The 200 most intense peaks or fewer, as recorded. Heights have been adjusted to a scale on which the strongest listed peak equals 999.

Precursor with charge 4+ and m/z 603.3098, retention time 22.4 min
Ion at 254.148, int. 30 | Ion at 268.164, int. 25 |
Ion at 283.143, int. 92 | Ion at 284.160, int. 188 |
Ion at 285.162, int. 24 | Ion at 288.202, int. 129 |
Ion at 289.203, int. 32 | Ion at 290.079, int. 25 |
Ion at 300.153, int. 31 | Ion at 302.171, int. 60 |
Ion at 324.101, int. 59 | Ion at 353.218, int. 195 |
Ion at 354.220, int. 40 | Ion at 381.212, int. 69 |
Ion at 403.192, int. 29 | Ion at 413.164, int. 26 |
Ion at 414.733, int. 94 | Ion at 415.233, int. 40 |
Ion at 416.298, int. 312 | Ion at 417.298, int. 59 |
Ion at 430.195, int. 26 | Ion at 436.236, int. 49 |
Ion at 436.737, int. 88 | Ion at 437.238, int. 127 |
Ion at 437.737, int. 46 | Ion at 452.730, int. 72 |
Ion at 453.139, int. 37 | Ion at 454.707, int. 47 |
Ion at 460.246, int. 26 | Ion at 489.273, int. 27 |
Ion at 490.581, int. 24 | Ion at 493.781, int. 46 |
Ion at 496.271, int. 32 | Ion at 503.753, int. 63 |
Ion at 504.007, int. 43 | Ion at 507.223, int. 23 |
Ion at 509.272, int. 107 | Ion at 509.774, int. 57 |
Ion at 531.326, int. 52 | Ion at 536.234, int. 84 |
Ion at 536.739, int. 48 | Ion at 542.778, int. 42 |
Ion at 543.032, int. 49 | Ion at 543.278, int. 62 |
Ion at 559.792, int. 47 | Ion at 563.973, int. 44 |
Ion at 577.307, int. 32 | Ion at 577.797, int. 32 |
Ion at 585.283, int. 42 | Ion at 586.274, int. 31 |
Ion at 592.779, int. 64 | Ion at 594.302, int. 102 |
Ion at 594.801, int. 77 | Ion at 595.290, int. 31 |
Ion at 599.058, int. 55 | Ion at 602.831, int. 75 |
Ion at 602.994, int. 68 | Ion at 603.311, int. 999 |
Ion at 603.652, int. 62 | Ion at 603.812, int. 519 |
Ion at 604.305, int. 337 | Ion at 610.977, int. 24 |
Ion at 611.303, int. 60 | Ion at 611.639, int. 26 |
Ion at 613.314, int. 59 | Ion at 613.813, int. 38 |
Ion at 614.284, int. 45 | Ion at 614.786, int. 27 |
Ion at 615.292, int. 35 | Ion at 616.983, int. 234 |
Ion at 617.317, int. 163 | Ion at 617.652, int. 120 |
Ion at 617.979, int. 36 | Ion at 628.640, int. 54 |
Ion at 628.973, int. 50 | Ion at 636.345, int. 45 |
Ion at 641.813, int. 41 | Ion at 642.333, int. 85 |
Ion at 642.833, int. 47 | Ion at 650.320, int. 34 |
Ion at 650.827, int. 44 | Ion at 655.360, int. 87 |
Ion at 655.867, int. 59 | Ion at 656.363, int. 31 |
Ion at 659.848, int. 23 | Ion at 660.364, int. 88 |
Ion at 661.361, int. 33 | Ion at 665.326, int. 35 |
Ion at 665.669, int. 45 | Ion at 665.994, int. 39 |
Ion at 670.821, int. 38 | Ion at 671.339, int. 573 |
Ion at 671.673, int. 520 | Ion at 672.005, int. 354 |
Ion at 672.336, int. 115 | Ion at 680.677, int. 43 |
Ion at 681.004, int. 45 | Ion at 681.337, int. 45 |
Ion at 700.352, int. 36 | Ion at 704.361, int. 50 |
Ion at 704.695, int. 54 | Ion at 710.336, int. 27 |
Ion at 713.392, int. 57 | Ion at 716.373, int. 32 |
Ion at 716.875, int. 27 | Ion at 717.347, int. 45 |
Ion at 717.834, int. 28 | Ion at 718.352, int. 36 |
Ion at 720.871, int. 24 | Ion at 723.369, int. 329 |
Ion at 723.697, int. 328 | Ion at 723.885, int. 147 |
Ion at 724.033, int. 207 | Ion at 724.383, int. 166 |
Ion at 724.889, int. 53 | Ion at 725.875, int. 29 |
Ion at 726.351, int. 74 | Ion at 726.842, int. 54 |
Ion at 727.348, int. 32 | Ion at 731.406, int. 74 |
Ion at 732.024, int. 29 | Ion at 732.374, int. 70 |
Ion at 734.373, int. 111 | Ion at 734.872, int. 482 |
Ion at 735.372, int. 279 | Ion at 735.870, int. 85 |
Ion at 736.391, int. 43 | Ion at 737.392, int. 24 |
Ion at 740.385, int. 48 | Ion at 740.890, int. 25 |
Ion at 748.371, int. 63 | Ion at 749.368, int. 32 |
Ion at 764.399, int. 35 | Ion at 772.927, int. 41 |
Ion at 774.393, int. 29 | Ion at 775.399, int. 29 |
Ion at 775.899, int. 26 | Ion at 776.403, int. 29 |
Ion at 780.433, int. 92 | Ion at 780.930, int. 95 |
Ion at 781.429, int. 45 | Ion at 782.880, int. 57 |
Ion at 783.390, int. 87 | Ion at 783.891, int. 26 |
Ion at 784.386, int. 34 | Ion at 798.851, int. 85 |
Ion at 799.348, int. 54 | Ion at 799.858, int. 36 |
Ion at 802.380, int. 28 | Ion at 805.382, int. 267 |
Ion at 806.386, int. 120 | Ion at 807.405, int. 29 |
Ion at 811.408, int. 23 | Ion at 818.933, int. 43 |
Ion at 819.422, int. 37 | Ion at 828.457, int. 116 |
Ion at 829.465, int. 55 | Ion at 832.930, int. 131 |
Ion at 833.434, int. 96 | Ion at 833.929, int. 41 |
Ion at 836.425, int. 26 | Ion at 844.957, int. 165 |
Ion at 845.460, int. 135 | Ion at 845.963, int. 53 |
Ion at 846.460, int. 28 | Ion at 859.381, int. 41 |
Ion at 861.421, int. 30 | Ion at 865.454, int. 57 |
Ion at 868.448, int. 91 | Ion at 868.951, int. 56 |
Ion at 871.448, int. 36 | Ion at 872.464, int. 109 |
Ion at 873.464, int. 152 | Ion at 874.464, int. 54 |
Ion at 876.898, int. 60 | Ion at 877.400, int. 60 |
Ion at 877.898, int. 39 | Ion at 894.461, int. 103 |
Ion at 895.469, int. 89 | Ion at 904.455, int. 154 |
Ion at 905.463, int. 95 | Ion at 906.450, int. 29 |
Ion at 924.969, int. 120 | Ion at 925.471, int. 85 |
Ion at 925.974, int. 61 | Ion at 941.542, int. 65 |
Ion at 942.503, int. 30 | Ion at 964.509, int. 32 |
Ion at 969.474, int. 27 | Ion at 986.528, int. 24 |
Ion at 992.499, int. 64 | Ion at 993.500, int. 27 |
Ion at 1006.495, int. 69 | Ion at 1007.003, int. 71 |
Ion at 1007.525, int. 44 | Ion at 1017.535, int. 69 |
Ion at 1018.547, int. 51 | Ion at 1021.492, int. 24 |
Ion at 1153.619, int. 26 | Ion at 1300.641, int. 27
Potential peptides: {"ELGVYC(cam)EIHRPDLPAEDIRK": "99%"}
Modified residues: carbamidomethylation on C6 | Formula: C105H168N30O33S | Precursor error: -0.4 ppm | Bond coverage: 15 of 19 | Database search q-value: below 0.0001 | Source protein: GMP synthase [glutamine-hydrolyzing] (guaA, A0AAE6G0N5) | Protein positions: 27-46 | Taxon: Myxococcus xanthus | Order taken from the database: E1-L2, P11-D12, I18-K20
Marked peaks: 603.311 is precursor^4, 671.339 is y16^3, 671.673 is y16^3 M+1, 672.005 is y16^3 M+2, 723.369 is y18^3, 723.697 is y18^3 M+1, 416.298 is y3, 616.983 is y15^3, 724.033 is y18^3 M+2, 724.383 is y12^2 M+1, 844.957 is y14^2, 617.317 is y15^3 M+1, 723.885 is y12^2, 845.460 is y14^2 M+1, 437.238 is y11^3, 617.652 is y15^3 M+2, 924.969 is y15^2, 828.457 is y7, 672.336 is y16^3 M+3, 780.930 is y13^2 M+1, 414.733 is y7^2, 780.433 is y13^2, 660.364 is y5, 655.360 is y11^2, 925.471 is y15^2 M+1, 731.406 is y6, 726.351 is b12-18^2, 1007.003 is y16^2 M+1, 381.212 is b4-18, 1006.495 is y16^2, 941.542 is y8, 543.278 is y18^4 M+2, 925.974 is y15^2 M+2, 655.867 is y11^2 M+1, 417.298 is y3 M+1, 713.392 is y6-18, 782.880 is b13-18^2, 599.058 is precursor-17^4, 829.465 is y7 M+1, 704.695 is y17^3 M+1, 726.842 is b12-17^2, 845.963 is y14^2 M+2, 724.889 is y12^2 M+2, 531.326 is y4, 704.361 is y17^3, 543.032 is y18^4 M+1, 781.429 is y13^2 M+2, 542.778 is y18^4, 415.233 is y7^2 M+1, 577.307 is y10^2, 727.348 is b12-17^2 M+1, 300.153 is b3, 656.363 is y11^2 M+2, 846.460 is y14^2 M+3, 413.164 is int. PAED, 1153.619 is y10
Probably mixed in: STLVGHDTFTK/2 at m/z 603.31, with 302.171 is b3, 611.303 is y5, 805.382 is y7, 904.455 is y8, 1017.535 is y9

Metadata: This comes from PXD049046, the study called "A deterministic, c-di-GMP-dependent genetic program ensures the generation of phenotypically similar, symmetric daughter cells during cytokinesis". Sample species: Myxococcus xanthus. Experimental condition: material: cells; treatment: biotin 100 µM and cephalexin 35 µg/ml; time: 4 h; medium: 1% CTT liquid medium; extract: streptavidin enrichment of biotinylated proteins, on-bead tryptic digest. Digested with trypsin. For these measurements the instrument was Orbitrap Exploris 480 and fragmentation was done by HCD.